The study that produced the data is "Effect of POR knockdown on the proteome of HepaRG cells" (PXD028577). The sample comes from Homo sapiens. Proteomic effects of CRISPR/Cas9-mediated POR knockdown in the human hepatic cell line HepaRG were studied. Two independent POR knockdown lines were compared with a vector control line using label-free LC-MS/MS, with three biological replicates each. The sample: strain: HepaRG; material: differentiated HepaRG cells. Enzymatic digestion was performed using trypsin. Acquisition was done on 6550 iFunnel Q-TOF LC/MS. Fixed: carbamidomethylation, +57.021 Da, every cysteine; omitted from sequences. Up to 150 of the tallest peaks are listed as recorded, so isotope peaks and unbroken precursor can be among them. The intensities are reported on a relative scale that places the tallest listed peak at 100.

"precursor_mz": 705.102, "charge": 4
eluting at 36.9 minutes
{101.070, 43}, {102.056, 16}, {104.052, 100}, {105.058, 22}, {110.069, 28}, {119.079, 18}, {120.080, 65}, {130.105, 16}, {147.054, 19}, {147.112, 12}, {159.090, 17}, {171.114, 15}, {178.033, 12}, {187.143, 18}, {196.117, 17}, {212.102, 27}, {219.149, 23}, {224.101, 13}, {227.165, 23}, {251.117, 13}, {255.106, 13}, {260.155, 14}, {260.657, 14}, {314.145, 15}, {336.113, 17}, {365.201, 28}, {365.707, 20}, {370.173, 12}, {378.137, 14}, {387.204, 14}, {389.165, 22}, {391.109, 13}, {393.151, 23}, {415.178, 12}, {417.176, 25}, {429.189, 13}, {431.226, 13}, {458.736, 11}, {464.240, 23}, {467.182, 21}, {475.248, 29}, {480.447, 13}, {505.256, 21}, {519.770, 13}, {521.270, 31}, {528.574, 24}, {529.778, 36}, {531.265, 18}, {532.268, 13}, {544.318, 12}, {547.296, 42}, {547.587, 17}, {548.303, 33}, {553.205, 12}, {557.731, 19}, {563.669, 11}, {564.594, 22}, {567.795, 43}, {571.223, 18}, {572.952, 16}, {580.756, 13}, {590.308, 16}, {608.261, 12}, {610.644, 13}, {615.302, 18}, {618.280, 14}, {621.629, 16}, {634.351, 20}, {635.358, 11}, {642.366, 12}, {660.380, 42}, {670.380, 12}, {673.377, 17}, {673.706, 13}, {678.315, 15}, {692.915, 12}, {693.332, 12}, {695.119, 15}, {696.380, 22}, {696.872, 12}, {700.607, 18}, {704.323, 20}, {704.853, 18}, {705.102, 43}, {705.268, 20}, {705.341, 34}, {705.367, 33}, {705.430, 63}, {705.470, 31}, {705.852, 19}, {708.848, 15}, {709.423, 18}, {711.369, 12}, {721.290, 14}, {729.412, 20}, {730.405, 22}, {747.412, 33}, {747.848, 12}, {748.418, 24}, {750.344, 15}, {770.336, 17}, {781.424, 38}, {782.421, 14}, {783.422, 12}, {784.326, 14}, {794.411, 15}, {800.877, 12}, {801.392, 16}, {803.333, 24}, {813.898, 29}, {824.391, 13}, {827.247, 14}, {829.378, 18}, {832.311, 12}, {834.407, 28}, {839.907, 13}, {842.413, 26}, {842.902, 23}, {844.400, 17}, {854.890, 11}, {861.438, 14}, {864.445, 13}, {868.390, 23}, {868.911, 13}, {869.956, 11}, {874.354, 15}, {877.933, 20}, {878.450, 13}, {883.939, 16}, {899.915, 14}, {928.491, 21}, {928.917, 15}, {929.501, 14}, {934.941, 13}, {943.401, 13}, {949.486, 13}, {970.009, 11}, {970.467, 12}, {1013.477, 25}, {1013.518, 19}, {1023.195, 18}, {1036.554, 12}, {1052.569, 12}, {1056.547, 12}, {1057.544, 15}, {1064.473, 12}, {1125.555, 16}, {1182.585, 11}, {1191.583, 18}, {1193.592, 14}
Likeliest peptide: HVGPGVLSMANAGPNTNGSQFFICTIK - highly likely, 90%
Modified residues: only the fixed ones
Chemical formula: C123H193N35O37S2
Theoretical neutral mass: 2816.3738 Da
Share of listed intensity explained: 36%
Bond coverage: 14 of 26
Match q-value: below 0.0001
Protein match: Peptidyl-prolyl cis-trans isomerase F, mitochondrial (PPIF, P30405)
Residues: 134-160
Organism: Homo sapiens
Precursor neutral mass: 2816.379 Da
Residues the ladder does not order: H1-V6, P14-S19, C24-I26
Assigned peaks: immonium M (104.052), immonium F (120.080), immonium Q (101.070), b12^2 (567.795), precursor^4 (705.102), b6 (547.296), b7 (660.380), y6 (781.424), b8 (747.412), y4 (521.270), b10^2 (475.248), y14^2 (813.898), b8-H2O^2 (365.201), immonium H (110.069), internal-GPG (212.102), y15^2 (842.413), b8+i (748.418), y7 (928.491), y16^2 (877.933), b8-H2O (729.412), y5 (634.351), b18-NH3^2 (829.378), b13 (1191.583), y9-H2O (1125.555), internal-ANAG (314.145), y8+i (1057.544), y7+i (929.501), y6+i (782.421), y17^2 (934.941), b10 (949.486), y16-H2O^2 (868.911), y8-H2O^2 (519.770), b9 (878.450), y1 (147.112), y18^2 (970.467), y8 (1056.547), b17-NH3^2 (800.877), b7-H2O (642.366), y6+2i (783.422), internal-GPNT (370.173), b15-NH3^2 (693.332), y5+i (635.358), y10-H2O (1182.585)